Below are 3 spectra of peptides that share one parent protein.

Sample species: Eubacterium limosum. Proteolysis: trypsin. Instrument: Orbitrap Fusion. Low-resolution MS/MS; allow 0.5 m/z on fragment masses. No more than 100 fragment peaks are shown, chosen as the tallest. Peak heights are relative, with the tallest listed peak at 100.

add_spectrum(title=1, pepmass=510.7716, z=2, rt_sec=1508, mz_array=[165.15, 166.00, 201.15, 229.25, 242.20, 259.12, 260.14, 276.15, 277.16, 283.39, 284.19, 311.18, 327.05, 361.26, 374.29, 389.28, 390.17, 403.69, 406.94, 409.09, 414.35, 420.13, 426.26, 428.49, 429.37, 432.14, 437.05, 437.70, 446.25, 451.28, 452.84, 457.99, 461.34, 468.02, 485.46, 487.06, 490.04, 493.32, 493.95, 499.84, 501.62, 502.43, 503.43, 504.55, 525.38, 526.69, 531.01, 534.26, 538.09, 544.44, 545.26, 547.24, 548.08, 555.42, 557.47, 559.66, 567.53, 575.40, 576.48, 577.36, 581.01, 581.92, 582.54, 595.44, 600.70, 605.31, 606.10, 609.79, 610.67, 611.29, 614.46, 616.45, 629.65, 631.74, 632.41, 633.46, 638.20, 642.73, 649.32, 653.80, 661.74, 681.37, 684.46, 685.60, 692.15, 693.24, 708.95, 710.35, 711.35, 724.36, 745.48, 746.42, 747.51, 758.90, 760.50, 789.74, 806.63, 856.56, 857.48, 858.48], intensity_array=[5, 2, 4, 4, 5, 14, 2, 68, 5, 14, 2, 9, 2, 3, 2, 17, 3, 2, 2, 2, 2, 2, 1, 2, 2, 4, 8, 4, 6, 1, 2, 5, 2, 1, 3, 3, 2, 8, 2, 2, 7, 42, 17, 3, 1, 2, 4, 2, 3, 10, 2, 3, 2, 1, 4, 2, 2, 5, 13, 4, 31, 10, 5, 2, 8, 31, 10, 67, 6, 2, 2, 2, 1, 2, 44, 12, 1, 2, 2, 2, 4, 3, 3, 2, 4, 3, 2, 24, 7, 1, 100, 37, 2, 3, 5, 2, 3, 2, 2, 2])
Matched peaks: 632.41 y6; 745.48 y7 +L; 361.26 a3; 259.12 b2-17 or y2-17; 276.15 y2 or b2; 389.28 b3 or y3; 633.46 y6 M+1; 746.42 y7 M+1
ID: FQLGEGIEK
How sure: 98%

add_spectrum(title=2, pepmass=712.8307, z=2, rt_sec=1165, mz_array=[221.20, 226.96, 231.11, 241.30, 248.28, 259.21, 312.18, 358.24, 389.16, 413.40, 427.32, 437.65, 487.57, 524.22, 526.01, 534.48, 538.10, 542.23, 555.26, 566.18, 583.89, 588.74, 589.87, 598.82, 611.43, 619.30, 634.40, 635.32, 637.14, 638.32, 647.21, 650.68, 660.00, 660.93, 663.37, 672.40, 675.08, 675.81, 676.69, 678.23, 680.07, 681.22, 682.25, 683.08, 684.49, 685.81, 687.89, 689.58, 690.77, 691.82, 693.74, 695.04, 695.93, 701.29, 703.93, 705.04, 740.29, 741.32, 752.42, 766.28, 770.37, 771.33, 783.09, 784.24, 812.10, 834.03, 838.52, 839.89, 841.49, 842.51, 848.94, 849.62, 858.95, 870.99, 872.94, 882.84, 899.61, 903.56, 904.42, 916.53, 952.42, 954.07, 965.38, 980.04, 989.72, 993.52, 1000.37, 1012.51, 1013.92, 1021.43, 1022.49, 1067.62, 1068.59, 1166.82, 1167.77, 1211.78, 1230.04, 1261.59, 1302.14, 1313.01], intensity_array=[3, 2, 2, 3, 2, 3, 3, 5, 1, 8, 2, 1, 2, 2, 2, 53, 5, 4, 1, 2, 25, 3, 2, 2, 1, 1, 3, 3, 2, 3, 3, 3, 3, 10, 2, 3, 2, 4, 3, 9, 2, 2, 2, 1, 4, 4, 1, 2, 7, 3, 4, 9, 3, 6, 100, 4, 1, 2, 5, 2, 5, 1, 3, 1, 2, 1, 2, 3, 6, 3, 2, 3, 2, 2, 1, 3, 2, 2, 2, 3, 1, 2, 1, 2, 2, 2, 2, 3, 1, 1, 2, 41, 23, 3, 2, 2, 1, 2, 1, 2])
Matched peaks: 413.40 y3 +HEK; 542.23 y4 +E; 770.37 y6 +EV; 841.49 y7 +A; 1067.62 y9 +PE; 534.48 y9^2; 583.89 y10^2 +V; 358.24 b3 +EEV; 1012.51 b9; 752.42 y6-18; 241.30 b2-18; 766.28 b7-18; 427.32 a4; 703.93 precursor-18^2; 771.33 y6 M+1; 842.51 y7 M+1; 1068.59 y9 M+1
ID: EEVPEAEVEHEK
How sure: 99%

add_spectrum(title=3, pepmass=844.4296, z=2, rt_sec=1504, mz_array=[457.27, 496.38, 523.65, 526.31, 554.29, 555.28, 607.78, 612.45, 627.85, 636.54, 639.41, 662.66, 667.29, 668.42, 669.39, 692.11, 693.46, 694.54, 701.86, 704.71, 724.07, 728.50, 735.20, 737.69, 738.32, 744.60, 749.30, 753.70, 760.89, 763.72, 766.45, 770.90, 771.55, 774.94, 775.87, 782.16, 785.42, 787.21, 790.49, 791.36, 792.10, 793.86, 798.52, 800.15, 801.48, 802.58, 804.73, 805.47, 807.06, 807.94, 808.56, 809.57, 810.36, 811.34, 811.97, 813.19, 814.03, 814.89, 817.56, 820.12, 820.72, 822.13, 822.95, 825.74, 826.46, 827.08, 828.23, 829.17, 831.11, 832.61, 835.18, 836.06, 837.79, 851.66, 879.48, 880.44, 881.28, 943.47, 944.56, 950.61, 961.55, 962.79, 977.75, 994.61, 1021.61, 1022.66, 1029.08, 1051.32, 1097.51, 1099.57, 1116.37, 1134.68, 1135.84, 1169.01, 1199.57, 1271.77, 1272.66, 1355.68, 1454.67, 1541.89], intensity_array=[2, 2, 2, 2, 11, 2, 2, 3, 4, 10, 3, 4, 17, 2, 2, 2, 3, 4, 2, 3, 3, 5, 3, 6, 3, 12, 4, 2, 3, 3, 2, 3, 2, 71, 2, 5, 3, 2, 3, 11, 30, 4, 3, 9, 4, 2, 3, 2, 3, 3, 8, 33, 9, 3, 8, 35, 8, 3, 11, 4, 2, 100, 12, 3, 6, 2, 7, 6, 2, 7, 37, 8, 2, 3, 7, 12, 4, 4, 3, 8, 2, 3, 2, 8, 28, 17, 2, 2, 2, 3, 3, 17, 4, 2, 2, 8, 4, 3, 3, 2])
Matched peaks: 496.38 y4; 694.54 y6 +PT; 808.56 y7 +N; 879.48 y8 +A; 950.61 y9 +A; 1021.61 y10 +A; 1134.68 y11 +I; 1271.77 y12 +H; 636.54 y12^2; 554.29 b5; 667.29 b6 +I; 738.32 b7 +A; 809.57 b8 +A; 880.44 b9 +A; 994.61 b10 +N; 1355.68 b13 +PTY; 1454.67 b14 +V; 1541.89 b15 +S; 790.49 y7-18; 639.41 a6; 791.36 b8-18 or y7-17; 835.18 precursor-18^2; 555.28 b5 M+1; 668.42 b6 M+1; 881.28 b9 M+1; 1022.66 y10 M+1; 1135.84 y11 M+1; 1272.66 y12 M+1
ID: DVAMHIAAANPTYVSK
How sure: 99%

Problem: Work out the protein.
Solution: Elongation factor Ts (tsf, A0AAC9QXP3).

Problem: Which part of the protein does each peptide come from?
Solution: DVAMHIAAANPTYVSK (94-109), EEVPEAEVEHEK (110-121), FQLGEGIEK (191-199).

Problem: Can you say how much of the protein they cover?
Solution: Out of 213 residues, 37; that is 17%.